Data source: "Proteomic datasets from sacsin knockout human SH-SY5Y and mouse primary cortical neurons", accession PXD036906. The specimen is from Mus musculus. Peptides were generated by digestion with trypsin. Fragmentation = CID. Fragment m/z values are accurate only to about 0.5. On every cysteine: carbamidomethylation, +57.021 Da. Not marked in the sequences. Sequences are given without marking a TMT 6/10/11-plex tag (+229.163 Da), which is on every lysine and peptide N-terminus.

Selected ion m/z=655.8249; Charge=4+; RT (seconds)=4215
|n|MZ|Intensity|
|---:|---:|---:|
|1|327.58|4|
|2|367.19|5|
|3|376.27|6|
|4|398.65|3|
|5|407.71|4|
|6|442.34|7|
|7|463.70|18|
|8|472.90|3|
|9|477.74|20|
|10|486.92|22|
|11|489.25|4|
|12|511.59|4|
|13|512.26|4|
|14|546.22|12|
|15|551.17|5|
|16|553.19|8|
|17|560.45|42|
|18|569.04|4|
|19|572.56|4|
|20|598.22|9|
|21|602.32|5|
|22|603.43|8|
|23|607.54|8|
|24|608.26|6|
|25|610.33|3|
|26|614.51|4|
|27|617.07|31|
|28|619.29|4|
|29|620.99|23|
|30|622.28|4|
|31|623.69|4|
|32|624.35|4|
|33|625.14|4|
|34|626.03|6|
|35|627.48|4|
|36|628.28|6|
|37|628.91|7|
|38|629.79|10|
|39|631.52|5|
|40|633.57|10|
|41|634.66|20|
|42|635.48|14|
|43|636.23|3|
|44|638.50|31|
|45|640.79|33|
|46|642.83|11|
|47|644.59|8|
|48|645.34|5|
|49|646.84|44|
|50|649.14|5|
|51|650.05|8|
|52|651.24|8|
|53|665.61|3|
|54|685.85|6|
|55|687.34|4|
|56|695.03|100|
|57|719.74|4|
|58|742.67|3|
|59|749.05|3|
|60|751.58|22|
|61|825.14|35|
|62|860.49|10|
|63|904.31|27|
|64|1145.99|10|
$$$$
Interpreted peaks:
598.22  y10 2+
695.03  y12 2+ +PP
463.70  y12 3+
751.58  y13 2+ +L
825.14  y14 2+ +F
860.49  y15 2+ +A
904.31  y16 2+ +S
553.19  b2 +WH
486.92  b6 2+
560.45  b7 2+ +F
617.07  b8 2+ +L
1145.99  b18 2+
645.34  y5-H2O
Candidates:
* WHTCSAFLPPGDFLVCGDRR [near certain, 99%]
Intensity explained: 45%; Backbone bonds with an ion: 8 of 19; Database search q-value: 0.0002; From protein: tRNA (34-2'-O)-methyltransferase regulator WDR6 (Wdr6, Q99ME2); Position in protein: 493-512; Taxon: Mus musculus; Observed mass: 2619.270 Da